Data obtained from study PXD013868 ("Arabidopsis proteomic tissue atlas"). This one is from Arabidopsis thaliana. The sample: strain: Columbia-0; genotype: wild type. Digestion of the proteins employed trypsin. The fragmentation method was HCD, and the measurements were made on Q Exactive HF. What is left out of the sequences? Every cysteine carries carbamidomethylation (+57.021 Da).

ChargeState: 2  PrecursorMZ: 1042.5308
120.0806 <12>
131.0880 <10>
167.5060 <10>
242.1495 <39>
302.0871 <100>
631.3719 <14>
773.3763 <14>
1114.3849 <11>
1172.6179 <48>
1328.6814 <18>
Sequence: IQLGNDDGVEPESVLTELR [low, 60%] or other [low, 40%]
Neutral mass: 2083.047 Da
Explained peaks:
120.0806 <12> <?>
131.0880 <10> <?>
167.5060 <10> <?>
242.1495 <39> <b2>
302.0871 <100> <?>
631.3719 <14> <y5>
773.3763 <14> <?>
1114.3849 <11> <?>
1172.6179 <48> <y10>
1328.6814 <18> <y12>